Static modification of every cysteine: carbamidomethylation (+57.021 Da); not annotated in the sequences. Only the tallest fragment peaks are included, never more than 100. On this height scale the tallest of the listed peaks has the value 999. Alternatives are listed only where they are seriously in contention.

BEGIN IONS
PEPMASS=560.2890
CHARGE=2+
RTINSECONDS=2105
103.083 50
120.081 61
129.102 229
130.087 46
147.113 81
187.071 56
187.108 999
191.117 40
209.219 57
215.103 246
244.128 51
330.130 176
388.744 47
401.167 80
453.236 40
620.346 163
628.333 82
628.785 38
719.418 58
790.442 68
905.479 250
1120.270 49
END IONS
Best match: DVDAVDKVMK
Reliability: 99%
Modified residues: none
Chemical formula: C47H82N12O17S
Calculated mass: 1118.5642 Da
Error: -0.6 ppm
Bonds covered: 5 of 9
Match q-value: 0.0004
Protein match: Protein S100-A1 (S100A1, P23297)
Position in protein: 51-60
Order not fixed by the main ion series: D1-V2, D6-M9
Fragment annotation:
- 187.108: a2
- 905.479: y8
- 215.103: b2
- 129.102: y1-H2O
- 330.130: b3
- 620.346: y5
- 147.113: y1
- 401.167: b4
- 790.442: y7
- 719.418: y6
- 187.071: int DA
- 244.128: int DK
- 130.087: y1-NH3

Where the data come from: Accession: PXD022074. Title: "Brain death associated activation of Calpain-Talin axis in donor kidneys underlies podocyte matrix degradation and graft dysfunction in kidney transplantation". Organism: Homo sapiens. Experimental condition: run type: fraction series; material: kidney cortex biopsy, pooled; fraction: gel slice 24. The proteins underwent trypsin digestion. Instrument of acquisition: Q Exactive HF.